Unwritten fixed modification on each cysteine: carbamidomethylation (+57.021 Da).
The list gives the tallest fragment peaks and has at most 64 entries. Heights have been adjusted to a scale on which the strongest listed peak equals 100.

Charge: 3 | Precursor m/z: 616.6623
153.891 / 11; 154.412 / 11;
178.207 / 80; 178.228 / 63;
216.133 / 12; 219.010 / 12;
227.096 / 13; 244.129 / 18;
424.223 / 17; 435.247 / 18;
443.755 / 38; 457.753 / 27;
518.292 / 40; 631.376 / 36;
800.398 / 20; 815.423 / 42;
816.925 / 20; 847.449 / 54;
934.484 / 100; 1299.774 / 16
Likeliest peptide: SKDKLDQVSSEIK[+114.0429]EK - 70%; or SKDKLDQVSSEIKEK[+114.0429] - 20%
These differ only in where the modification sits.
Species: Homo sapiens
Ions assigned, assuming the first: b2+ at 216.133, int KD at 244.129, y6++ at 424.223, b8++ at 457.753, y3+ at 518.292, y4+ at 631.376, b7+ at 815.423, y13++ at 816.925, y6+ at 847.449, y7+ at 934.484

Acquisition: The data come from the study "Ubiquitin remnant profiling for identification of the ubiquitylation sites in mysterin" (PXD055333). The sample under study is from Homo sapiens. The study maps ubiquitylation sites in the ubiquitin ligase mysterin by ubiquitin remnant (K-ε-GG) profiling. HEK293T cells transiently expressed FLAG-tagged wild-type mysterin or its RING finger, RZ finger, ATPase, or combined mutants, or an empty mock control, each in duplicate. Experimental condition: strain: HEK293T; material: cells; extract: K-ε-GG ubiquitin remnant peptide enrichment. Cleaved with trypsin. The instrument was Orbitrap Fusion Lumos, and the fragmentation method was HCD.